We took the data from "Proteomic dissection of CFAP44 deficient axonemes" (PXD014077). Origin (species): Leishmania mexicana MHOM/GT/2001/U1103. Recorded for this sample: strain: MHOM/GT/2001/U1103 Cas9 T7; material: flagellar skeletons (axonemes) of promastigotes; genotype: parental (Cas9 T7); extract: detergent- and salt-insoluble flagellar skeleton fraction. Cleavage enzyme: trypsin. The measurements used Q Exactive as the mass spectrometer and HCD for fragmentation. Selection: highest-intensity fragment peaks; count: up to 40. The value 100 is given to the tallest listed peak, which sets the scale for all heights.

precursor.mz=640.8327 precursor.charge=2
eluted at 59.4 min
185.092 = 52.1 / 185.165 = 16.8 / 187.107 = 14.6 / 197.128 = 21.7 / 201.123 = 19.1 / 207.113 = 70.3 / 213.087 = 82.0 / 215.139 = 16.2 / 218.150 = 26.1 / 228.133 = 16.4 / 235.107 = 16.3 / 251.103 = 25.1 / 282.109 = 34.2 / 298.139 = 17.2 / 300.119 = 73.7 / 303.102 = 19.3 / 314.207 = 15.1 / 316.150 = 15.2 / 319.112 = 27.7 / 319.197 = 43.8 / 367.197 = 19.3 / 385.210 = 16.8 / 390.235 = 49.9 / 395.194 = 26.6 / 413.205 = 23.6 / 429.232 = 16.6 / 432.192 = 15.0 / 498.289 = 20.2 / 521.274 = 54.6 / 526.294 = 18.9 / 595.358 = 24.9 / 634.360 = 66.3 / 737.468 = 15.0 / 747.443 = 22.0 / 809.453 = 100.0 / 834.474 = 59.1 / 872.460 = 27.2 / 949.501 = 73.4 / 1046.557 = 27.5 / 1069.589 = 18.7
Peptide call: FSPDSLLMATAK
Estimated confidence: 99%
Other candidates: none close
Mods: none
Formula: C57H93N13O18S
Monoisotopic mass: 1279.6482 Da
Matched intensity: 65%
Bonds covered: 9 of 11
Neutral mass: 1279.651 Da
Matched peaks:
185.092	internal-SP
201.123	y2-NH3
207.113	a2
213.087	internal-PD
218.150	y2
235.107	b2
282.109	internal-SPD-H2O
298.139	internal-DSL-H2O
300.119	internal-SPD
314.207	internal-SLL
316.150	internal-DSL
319.197	y3
390.235	y4
413.205	internal-PDSL
429.232	internal-DSLL
521.274	y5
634.360	y6
747.443	y7
834.474	y8
949.501	y9
1046.557	y10